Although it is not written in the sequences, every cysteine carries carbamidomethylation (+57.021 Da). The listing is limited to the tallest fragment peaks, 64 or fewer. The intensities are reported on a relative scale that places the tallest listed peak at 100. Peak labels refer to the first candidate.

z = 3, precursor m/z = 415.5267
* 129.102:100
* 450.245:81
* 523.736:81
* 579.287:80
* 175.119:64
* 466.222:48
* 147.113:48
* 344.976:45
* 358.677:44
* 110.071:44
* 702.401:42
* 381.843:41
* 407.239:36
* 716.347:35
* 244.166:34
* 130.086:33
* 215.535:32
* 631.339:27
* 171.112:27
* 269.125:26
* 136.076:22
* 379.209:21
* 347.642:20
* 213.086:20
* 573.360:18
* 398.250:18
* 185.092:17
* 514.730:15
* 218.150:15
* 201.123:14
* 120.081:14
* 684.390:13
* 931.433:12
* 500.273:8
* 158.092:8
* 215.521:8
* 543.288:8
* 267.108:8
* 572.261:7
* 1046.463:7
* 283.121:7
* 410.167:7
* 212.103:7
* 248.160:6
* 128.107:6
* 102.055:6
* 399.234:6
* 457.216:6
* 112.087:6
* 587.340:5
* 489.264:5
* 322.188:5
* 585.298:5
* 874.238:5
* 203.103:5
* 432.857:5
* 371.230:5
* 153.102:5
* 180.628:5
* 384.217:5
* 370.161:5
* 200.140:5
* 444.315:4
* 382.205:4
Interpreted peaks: 102.06 is imm(E), 110.07 is imm(H), 112.09 is imm(R-NH3), 120.08 is imm(F), 158.09 is y1-NH3, 171.11 is a2, 175.12 is y1, 185.09 is internal PN(+0.98)-CO, 213.09 is internal PN(+0.98), 267.11 is internal HE, 322.19 is y2, 358.68 is y6^2, 379.21 is y3, 381.84 is y11^3, 410.17 is b5-H2O, 450.25 is y4, 457.22 is y9-H2O^2, 466.22 is y9^2, 514.73 is y10-H2O^2, 523.74 is y10^2, 572.26 is y11^2, 579.29 is y5, 716.35 is y6, 931.43 is y9, 1046.46 is y10
Candidate: TPN(+0.98)GGTHEAGFR
Estimated confidence: secure, 99%
Modifications: deamidation on N3; Calculated monoisotopic mass: 1243.5582 Da; Error: +0.1 ppm; Intensity explained: 51%; Cleavages seen: 9 of 11; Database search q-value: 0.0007; Measured neutral mass: 1243.558 Da; Order not fixed by the main ion series: G4-T6

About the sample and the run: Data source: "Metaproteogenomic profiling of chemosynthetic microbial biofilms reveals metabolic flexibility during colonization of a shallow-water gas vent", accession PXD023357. Sample details: organism: microbial mat metagenome (Epsilon- and Gammaproteobacteria); material: filamentous microbial biofilm; setting: shallow-water marine gas vent, about 3 m depth; extract: total protein, Laemmli buffer and urea, in-gel trypsin digest; method: label-free nanoLC-MS/MS, C18, Q Exactive HF, data-dependent acquisition. Protease: trypsin.